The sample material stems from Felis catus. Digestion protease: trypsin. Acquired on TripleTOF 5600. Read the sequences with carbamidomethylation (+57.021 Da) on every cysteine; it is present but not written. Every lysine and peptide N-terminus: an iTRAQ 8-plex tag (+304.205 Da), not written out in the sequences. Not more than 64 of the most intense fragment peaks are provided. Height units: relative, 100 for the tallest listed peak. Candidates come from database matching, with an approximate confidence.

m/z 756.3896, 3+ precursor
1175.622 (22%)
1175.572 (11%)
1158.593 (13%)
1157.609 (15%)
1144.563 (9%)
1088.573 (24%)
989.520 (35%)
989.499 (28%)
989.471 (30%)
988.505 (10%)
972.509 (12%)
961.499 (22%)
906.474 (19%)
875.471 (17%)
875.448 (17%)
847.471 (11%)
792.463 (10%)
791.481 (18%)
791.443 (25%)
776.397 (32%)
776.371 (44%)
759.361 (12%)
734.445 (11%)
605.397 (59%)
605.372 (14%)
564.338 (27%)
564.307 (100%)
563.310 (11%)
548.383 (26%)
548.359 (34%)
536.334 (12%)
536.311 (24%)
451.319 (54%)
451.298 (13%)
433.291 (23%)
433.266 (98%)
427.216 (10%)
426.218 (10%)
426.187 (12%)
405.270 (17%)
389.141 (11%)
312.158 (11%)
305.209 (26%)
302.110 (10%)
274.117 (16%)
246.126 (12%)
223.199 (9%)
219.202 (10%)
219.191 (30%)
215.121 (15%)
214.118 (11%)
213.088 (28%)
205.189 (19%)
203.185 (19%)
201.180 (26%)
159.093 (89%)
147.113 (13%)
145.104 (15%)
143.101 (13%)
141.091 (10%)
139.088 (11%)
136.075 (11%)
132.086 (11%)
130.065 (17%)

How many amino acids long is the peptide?
It has 15 residues.

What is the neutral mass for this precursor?
A neutral mass of 2266.147 Da follows from (m/z − 1.00728) × 3.

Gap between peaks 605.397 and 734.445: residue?
With a residue mass of 129.043, glutamate (E) matches the gap of 129.048.

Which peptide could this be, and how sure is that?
{"QMPDVNVSWDGEGPK": "confident, 99%"}

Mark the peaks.
159.09 [immonium W], 213.09 [internal-PD], 214.12 [internal-VN], 246.13 [internal-SW-CO], 274.12 [internal-SW], 312.16 [internal-PDV], 405.27 [a(1)], 433.27 [b(1)], 451.32 [y(1)], 536.31 [a(2)], 564.31 [b(2)], 605.40 [y(3)], 734.45 [y(4)], 759.36 [b(4)-NH3], 776.40 [b(4)], 791.44 [y(5)], 847.47 [a(5)], 875.47 [b(5)], 906.47 [y(6)], 989.50 [b(6)], 1088.57 [b(7)], 1157.61 [b(8)-H2O], 1158.59 [b(8)-NH3], 1175.62 [b(8)]